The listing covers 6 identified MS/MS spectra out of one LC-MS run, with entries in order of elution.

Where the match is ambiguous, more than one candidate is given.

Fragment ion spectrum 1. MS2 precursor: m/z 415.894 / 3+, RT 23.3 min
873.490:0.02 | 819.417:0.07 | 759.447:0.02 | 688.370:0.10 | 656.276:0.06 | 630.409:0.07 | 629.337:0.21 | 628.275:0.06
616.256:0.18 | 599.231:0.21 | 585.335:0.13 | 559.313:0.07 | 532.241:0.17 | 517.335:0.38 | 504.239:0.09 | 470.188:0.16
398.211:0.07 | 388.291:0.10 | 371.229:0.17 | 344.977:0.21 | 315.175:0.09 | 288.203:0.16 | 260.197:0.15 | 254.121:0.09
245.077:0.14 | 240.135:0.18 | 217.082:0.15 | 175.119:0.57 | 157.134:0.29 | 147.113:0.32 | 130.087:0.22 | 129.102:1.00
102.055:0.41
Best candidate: KDENEIEKLK (99%)
Modifications: none
Molecular formula: C53H92N14O20
Monoisotopic mass: 1244.6612 Da
Residues the ladder does not order: K1-E5
What each peak is: E immonium (102.06) | y1-H2O (129.10) | y1-NH3 (130.09) | y1 (147.11) | y2 (260.20) | y6-H2O++ (371.23) | y3 (388.29) | b4-NH3 (470.19) | y4 (517.34) | b5-NH3 (599.23) | b5 (616.26) | y5 (630.41)

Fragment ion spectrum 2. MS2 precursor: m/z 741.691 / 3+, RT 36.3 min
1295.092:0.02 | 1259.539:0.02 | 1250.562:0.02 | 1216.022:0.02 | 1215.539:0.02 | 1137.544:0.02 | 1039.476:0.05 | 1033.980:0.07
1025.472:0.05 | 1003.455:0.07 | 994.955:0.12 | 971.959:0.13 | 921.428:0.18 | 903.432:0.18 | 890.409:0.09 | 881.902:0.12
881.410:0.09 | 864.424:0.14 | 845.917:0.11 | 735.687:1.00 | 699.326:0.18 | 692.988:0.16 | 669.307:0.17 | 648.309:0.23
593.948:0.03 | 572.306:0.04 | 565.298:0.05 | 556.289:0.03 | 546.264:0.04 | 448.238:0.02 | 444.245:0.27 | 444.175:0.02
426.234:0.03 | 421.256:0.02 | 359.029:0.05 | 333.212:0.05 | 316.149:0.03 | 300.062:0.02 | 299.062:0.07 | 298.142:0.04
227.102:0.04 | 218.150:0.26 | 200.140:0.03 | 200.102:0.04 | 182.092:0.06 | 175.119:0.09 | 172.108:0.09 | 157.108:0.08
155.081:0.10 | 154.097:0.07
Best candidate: RPYEVDGRRDDAYWPEAK (90%)
Modifications: none
Molecular formula: C98H143N29O31
Monoisotopic mass: 2222.0505 Da
Residues the ladder does not order: P2-E4, V5-R8, A12-W14, P15-E16, A17-K18
What each peak is: y2-H2O (200.14) | y2 (218.15) | int(PE) (227.10) | int(PEA) (298.14) | y4-H2O (426.23) | y4 (444.25) | b4 (546.26) | b9-H2O++ (556.29) | b9++ (565.30) | precursor-H2O+++ (735.69) | y7 (864.42) | b14-H2O++ (881.41) | b14-NH3++ (881.90) | b14++ (890.41) | b16-NH3++ (994.96) | b16++ (1003.46) | y17-NH3++ (1025.47) | y17++ (1033.98) | y10 (1250.56)

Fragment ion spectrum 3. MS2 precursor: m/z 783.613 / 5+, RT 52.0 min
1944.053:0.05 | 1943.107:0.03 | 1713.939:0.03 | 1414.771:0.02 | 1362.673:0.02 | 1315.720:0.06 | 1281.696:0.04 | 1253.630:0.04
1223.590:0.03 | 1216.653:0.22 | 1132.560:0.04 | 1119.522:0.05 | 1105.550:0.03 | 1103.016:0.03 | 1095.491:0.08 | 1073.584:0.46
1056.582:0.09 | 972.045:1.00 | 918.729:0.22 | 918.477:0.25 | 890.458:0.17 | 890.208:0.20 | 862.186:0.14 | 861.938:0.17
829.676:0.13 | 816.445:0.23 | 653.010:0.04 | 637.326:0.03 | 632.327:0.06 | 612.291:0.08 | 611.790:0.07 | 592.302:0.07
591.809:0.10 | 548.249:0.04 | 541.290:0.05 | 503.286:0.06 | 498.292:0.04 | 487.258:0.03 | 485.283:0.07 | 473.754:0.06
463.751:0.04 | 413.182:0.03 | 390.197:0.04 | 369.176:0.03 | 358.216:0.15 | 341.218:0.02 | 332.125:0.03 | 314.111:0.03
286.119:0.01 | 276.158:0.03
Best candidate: LMLLEKDVNPGAKEETPGQRPVVTETHQLAELNEK (90%)
Modifications: none
Molecular formula: C169H281N47O57S
Monoisotopic mass: 3913.0255 Da
Residues the ladder does not order: L1-L3, L4-E5, K6-N9, P10-A12, K13-T16, P17-E25, H27-Q28, L29-A30, E34-K35
What each peak is: y2 (276.16) | b3 (358.22) | y3 (390.20) | y8-H2O++ (463.75) | int(MLLE) (487.26) | y4 (503.29) | y9++ (541.29) | y10++ (591.81) | y5 (632.33) | y7 (816.45) | b9 (1056.58) | y19++ (1073.58) | y30+++ (1105.55) | b12 (1281.70)

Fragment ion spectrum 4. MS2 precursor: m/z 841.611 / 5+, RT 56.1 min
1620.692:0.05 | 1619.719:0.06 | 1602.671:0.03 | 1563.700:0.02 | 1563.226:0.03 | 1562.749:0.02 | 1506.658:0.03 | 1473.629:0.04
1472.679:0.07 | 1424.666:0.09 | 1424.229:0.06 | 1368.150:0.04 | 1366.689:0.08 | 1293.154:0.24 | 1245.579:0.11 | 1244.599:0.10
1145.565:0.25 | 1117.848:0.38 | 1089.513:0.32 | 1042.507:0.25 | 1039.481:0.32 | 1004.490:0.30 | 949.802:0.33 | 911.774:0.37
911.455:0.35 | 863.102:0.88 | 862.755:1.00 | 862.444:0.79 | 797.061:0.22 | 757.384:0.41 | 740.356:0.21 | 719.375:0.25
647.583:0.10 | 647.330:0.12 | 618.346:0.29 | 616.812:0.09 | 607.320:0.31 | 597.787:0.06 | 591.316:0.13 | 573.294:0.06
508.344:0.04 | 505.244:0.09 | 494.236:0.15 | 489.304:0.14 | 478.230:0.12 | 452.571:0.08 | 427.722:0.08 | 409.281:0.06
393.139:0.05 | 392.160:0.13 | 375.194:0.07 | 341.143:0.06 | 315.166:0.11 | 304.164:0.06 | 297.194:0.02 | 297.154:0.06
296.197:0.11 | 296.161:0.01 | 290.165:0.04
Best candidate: IKQENSGPPENYDFPVVIVKQESDEESRPQNTNYPR (90%)
Modifications: none
Molecular formula: C182H279N51O64
Monoisotopic mass: 4203.0145 Da
Residues the ladder does not order: I1-G7, P9-E10, P15-V16, V17-V19, K20-E26, R28-R36
What each peak is: int(PVV) (296.20) | int(PEN) (341.14) | int(NYD) (393.14) | int(PVVI) (409.28) | b8++ (427.72) | y9++ (573.29) | b11++ (597.79) | y10++ (616.81) | b7-NH3 (740.36) | b7 (757.38) | y20+++ (797.06) | y22+++ (862.44) | y23+++ (911.46) | y24+++ (949.80) | y17++ (1039.48) | y9 (1145.57) | y22++ (1293.15) | y23++ (1366.69) | b13 (1472.68) | y26++ (1562.75) | b14 (1619.72)

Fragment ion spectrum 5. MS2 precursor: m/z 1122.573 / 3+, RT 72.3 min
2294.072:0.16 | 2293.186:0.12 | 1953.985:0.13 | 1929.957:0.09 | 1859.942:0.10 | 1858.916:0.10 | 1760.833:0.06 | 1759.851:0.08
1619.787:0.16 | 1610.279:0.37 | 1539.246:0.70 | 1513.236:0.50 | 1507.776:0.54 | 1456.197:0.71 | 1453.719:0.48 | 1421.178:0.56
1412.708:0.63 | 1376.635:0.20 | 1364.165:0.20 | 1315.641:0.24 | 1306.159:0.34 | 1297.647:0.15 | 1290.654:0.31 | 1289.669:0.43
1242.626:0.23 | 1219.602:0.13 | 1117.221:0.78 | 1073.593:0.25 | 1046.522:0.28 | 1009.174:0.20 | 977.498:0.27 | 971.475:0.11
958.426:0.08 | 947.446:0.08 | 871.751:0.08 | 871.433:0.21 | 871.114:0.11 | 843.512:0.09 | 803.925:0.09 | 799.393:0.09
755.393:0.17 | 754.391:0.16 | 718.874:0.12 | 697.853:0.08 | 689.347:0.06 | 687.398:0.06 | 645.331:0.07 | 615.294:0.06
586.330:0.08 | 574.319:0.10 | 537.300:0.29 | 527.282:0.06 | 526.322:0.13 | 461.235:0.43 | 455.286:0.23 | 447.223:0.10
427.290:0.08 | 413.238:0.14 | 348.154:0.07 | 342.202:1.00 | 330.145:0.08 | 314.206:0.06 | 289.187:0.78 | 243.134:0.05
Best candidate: VEIIANDQGNRTTPSYVAFTDTERLIGDAAK (99%)
Modifications: none
Molecular formula: C145H233N41O51
Monoisotopic mass: 3364.6899 Da
Residues the ladder does not order: V1-I3, N6-D7, Q8-T13, P14-Y16, T20-D21, T22-E23, G27-D28
What each peak is: int(EI) (243.13) | y3 (289.19) | a3 (314.21) | int(PSY-H2O) (330.15) | b3 (342.20) | int(PSY) (348.15) | a4 (427.29) | int(PSYV) (447.22) | b4 (455.29) | y5 (461.24) | b5 (526.32) | y10++ (537.30) | y6 (574.32) | y12++ (645.33) | y7 (687.40) | b13-H2O++ (697.85) | y13++ (718.87) | y14++ (754.39) | b7 (755.39) | y15++ (803.93) | y8 (843.51) | b16-H2O++ (871.43) | y18++ (977.50) | y10 (1073.59) | y12 (1289.67) | y24-NH3++ (1297.65) | y24++ (1306.16) | b13 (1412.71) | y27++ (1456.20) | y14 (1507.78) | b28++ (1539.25) | b30++ (1610.28) | b16 (1759.85) | b17 (1858.92) | b18 (1929.96) | y18 (1953.99)

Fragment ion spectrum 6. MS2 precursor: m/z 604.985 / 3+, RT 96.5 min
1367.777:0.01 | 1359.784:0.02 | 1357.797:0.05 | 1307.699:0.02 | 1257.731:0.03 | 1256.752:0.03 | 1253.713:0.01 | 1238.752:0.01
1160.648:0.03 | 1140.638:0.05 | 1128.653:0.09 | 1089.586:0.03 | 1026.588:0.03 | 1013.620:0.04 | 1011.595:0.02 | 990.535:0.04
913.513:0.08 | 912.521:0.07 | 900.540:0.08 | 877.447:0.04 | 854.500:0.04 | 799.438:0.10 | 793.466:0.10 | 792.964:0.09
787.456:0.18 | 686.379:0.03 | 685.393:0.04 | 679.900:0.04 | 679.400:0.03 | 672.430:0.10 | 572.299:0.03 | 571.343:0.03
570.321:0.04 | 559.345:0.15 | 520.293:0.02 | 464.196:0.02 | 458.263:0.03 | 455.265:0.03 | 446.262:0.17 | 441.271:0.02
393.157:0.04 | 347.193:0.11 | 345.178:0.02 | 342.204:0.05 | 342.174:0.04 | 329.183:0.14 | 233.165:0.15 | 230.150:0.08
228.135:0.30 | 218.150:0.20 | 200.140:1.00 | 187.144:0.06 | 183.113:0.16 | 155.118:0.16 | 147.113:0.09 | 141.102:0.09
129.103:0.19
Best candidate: FINMFAVLDELKNMK (90%)
Modifications: none
Molecular formula: C83H133N19O22S2
Monoisotopic mass: 1811.9314 Da
Residues the ladder does not order: F1-M4, D9-L11, K12-M14
What each peak is: y1-H2O (129.10) | y1 (147.11) | a2 (233.17) | y4 (520.29) | y10-NH3++ (572.30) | y7 (877.45) | y8 (990.54) | y9 (1089.59) | y10 (1160.65) | y11 (1307.70)
Probable co-eluting peptide: NINITKDLLDLLVEAK, charge 3, m/z 604.69; its peaks: y2 (218.15) | b2 (228.14) | y3 (347.19) | y4 (446.26) | b4 (455.27) | y5 (559.35) | y6 (672.43) | y7 (787.46) | b7 (799.44) | y8 (900.54) | b8 (912.52) | y9 (1013.62) | y10 (1128.65) | b11 (1253.71) | y11 (1256.75) | y12 (1357.80)

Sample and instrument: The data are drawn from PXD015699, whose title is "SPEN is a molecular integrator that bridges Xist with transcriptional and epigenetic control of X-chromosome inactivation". Species: Mus musculus. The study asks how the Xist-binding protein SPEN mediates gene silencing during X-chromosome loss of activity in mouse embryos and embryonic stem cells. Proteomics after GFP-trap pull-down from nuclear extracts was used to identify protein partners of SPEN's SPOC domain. The sample: material: nuclear extract; extract: GFP-trap immunoprecipitate. The peptides result from digestion with trypsin. Run on Q Exactive HF-X, fragmented with HCD.